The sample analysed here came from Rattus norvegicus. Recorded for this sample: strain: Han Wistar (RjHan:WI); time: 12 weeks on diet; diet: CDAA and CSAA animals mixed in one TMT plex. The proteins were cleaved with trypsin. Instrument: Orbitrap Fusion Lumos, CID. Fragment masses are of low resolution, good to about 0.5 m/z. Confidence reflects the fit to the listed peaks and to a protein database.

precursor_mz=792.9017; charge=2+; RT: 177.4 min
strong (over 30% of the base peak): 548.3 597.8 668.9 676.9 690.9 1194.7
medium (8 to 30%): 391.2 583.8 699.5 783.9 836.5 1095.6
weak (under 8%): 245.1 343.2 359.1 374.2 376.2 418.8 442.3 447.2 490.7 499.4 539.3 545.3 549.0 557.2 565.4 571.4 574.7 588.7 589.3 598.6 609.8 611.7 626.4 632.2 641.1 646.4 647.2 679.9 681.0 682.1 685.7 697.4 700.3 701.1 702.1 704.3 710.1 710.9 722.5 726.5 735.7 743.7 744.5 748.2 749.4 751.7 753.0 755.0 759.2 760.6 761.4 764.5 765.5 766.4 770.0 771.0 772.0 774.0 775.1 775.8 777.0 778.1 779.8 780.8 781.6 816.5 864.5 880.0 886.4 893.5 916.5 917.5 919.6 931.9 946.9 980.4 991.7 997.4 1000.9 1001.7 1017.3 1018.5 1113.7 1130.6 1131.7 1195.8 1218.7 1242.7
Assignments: {"y2": 391.2, "y6": 749.4, "y7": 886.4, "b1": 343.2, "b2": 442.3, "b3": 571.4, "b4": 699.5, "b5": 836.5, "b6": 893.5, "b8": 1095.6, "b8^2": 548.3, "b9": 1194.7, "b9^2": 597.8, "b10^2": 690.9, "y8-17": 997.4, "precursor-18^2": 783.9, "b4 M+1": 700.3, "b9 M+1": 1195.8}
Leading candidate: (+229.16)-LVEQHGSDVWW
Probability correct: 0.99
Modified residues: a TMT 6/10/11-plex tag on the N-terminus; Molecular formula: C71[13C]4H106N17[15N]O20; Calculated monoisotopic mass: 1583.7935 Da; Intensity explained: 52%; Backbone bonds with an ion: 9 of 10; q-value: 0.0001; Cleavage: one end was not made by the enzyme; Order not shown by the fragments: S7-D8